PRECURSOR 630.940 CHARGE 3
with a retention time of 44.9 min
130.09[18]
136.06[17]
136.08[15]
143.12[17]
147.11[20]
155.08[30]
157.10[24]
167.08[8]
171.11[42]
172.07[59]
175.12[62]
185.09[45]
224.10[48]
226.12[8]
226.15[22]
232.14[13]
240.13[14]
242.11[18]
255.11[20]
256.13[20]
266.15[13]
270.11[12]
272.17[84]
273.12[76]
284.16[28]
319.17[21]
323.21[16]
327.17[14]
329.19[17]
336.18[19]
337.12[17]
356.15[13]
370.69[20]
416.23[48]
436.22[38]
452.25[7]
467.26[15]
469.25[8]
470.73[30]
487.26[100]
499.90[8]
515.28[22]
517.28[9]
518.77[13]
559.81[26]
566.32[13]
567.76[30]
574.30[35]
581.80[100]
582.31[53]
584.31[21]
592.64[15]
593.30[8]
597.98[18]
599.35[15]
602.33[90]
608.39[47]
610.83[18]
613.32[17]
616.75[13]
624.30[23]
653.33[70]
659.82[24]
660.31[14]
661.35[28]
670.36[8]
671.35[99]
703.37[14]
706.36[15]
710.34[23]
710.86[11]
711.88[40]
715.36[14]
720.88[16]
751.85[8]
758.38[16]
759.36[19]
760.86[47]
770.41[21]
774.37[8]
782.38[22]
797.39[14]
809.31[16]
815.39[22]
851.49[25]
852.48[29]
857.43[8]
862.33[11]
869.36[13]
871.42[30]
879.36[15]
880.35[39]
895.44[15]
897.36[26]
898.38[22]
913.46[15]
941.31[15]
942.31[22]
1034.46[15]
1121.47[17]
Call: SGDRSGYS(ph)SPGSPGTPGSR picked at isotope +2 (prob. 0.30); else S(ph)GDRSGYSSPGSPGTPGSR picked at isotope +2 (prob. 0.30); else SGDRS(ph)GYSSPGSPGTPGSR picked at isotope +2 (prob. 0.15); else SGDRSGYSS(ph)PGSPGTPGSR picked at isotope +2 (prob. 0.15)
Organism: Macaca mulatta
Observed mass: 1889.798 Da (M+2 peak)
Fragment matches (first sequence): {"175.12": "y1 +R", "319.17": "y3 +GS", "416.23": "y4 +P", "517.28": "y5 +T", "574.30": "y6 +G", "671.35": "y7 +P", "336.18": "y7²⁺", "758.38": "y8 +S", "815.39": "y9 +G", "653.33": "y7-H2O", "327.17": "y7-H2O²⁺", "370.69": "y8-H2O²⁺", "797.39": "y9-H2O", "895.44": "y10-NH3", "879.36": "b9-H3PO4", "136.08": "imm. Y"}

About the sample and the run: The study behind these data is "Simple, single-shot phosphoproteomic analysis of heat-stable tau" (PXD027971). The study covers Macaca mulatta and Rattus norvegicus. Conditions of this sample: material: dorsolateral prefrontal cortex; time: 25.3 years of age; age group: aged; extract: heat-stable fraction, TiO2 phosphopeptide enrichment. Cleaved with trypsin. The mass spectrometer used for acquisition was Q Exactive.